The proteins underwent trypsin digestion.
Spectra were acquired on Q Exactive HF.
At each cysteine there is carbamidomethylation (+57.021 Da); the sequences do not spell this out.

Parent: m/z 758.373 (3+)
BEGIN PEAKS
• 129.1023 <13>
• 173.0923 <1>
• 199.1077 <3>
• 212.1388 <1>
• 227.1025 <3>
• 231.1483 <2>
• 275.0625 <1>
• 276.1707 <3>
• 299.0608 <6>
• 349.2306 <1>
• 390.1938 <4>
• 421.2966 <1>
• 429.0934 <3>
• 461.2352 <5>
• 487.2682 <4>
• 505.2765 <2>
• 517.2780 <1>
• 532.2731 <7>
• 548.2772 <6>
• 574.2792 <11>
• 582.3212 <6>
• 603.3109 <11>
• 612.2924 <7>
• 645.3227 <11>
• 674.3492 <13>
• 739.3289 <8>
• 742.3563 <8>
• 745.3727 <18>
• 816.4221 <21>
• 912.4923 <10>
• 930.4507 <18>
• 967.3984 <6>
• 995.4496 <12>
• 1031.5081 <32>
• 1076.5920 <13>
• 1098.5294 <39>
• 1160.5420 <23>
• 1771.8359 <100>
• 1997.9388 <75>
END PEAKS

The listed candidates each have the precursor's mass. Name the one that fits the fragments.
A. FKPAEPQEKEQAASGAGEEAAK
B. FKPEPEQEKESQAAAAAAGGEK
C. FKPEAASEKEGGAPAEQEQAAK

B = FKPEPEQEKESQAAAAAAGGEK. Count the b and y ions that match: 2 for A, 12 for B and 4 for C.

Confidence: 99%
Peak labels: 129.1023: y1-H2O; 199.1077: int PE-CO; 227.1025: int PE; 276.1707: b2; 390.1938: y4; 461.2352: y5; 532.2731: y6; 548.2772: b9-H2O++; 603.3109: y7; 674.3492: y8; 745.3727: y9; 816.4221: y10; 1031.5081: y12; 1160.5420: y13; 1771.8359: y18; 1997.9388: b20